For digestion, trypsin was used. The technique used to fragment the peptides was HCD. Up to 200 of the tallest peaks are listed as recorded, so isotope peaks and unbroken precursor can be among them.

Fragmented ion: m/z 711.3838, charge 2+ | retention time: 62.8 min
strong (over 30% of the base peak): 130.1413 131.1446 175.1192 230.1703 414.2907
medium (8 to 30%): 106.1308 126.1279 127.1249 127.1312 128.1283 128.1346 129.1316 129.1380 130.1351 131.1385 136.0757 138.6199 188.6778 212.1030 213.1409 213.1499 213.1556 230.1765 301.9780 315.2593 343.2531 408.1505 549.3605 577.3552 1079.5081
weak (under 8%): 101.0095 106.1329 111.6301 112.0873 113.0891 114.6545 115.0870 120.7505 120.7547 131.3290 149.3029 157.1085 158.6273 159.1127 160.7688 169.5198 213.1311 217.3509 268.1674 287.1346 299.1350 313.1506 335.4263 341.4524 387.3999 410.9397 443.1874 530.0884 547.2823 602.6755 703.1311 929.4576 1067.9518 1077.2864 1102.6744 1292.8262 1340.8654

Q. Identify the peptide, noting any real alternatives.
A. [TMT6plex]-IAYPNSGSVER, almost certain, 98%

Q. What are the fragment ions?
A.
  112.0873 immonium R-NH3
  126.1279 reporter ion
  127.1249 reporter ion
  127.1312 reporter ion
  128.1283 reporter ion
  128.1346 reporter ion
  129.1316 reporter ion
  129.1380 reporter ion
  130.1351 reporter ion
  130.1413 reporter ion
  131.1385 reporter ion
  131.1446 reporter ion
  136.0757 immonium Y
  157.1085 y1-H2O+
  175.1192 y1+
  230.1703 intact tag
  287.1346 y2-NH3+
  299.1350 internal PNS
  315.2593 a1+
  343.2531 b1+
  414.2907 b2+
  443.1874 internal PNSGS
  547.2823 y5+
  549.3605 a3+
  577.3552 b3+
  1079.5081 y10+

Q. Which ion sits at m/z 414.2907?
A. Assignment for m/z 414.2907: b2+, i.e. the first 2 residues (IA), charge 1+.

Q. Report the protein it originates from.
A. Box A-binding factor (srp, P52172), residues 629 to 639 (not unique: other genes encoding it, 1).